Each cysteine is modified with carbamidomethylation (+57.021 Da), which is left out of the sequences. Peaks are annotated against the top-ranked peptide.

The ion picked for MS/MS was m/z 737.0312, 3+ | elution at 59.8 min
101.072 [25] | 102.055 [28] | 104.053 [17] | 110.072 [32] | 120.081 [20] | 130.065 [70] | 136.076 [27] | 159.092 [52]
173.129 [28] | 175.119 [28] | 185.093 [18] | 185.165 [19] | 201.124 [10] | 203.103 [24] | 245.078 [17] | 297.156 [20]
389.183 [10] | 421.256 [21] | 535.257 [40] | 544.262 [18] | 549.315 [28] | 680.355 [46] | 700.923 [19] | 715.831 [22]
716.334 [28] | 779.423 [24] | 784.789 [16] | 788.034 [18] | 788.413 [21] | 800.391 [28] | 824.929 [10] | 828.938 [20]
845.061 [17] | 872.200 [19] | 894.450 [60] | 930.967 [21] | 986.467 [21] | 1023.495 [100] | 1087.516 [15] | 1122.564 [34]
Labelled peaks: 175.12 (y1 +R); 421.26 (y3 +FV); 549.32 (y4 +Q); 680.36 (y5 +M); 779.42 (y6 +V); 894.45 (y7 +D); 1023.50 (y8 +E); 1122.56 (y9 +V); 201.12 (b2 +LS); 800.39 (b8); 986.47 (b9 +W); 1087.52 (b10 +T); 544.26 (b10^2); 715.83 (b13^2 +VED); 535.26 (b10-18^2); 173.13 (a2); 185.09 (internal-PS); 245.08 (internal-ED); 101.07 (imm. Q); 102.06 (imm. E); 104.05 (imm. M); 120.08 (imm. F); 159.09 (imm. W); 716.33 (b13^2 iso1)
Assignment: LSGRDPSSWTVEDVMQFVR
Probability: 0.99
Modifications: none
Molecular formula: C96H149N27O31S
Calculated monoisotopic mass: 2208.0634 Da
Precursor mass error: +3.8 ppm
Share of listed intensity explained: 67%
From protein: Polycomb protein SCMH1 (SCMH1, Q96GD3)
Location: 585-603
Protein's organism: Homo sapiens

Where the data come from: Sample organism: Homo sapiens. The sample: strain: U2OS; material: cells; method: Q Exactive HF; fraction: F6. Digestion enzyme: trypsin. How were the ions fragmented? By HCD.